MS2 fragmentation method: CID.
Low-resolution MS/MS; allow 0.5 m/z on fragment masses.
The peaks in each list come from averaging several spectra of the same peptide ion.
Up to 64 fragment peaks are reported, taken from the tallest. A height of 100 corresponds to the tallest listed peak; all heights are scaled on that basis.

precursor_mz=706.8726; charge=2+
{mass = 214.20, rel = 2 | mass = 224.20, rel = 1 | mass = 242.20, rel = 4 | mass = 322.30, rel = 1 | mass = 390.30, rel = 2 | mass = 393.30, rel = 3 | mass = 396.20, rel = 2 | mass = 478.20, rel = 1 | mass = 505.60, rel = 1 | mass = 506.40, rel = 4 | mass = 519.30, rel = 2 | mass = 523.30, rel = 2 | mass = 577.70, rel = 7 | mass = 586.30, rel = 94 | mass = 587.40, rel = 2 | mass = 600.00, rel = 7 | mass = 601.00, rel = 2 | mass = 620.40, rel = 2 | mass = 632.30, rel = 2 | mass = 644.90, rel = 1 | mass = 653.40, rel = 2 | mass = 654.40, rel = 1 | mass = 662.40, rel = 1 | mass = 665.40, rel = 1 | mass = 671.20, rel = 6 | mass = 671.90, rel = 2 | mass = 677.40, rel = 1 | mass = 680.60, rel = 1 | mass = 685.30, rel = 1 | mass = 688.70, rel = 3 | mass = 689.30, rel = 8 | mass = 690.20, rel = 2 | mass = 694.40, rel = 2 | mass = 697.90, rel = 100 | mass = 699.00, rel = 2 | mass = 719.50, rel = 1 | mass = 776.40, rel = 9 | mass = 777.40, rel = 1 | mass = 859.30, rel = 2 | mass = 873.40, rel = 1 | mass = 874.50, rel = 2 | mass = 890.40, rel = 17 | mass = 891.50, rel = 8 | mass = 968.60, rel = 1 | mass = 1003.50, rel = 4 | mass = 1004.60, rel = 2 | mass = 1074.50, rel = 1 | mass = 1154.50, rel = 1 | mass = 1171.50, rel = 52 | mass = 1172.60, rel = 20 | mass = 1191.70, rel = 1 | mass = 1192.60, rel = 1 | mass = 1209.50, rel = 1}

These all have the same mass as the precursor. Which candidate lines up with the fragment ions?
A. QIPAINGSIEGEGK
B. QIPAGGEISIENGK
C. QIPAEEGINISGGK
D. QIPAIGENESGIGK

Answer: A
b and y ions matched in the spectrum: 14 for A, 7 for B, 8 for C and 8 for D.

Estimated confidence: secure, 99%
Assignments: 214.20 is a_2+, 242.20 is b_2+, 390.30 is y_4+, 393.30 is b_4-NH3+, 506.40 is b_5-NH3+, 519.30 is y_5+, 586.30 is y_12++, 697.90 is precursor-H2O++, 776.40 is y_8+, 777.40 is y_8+ isotope, 890.40 is y_9+, 891.50 is y_9+ isotope, 1003.50 is y_10+, 1004.60 is y_10+ isotope, 1171.50 is y_12+, 1172.60 is y_12+ isotope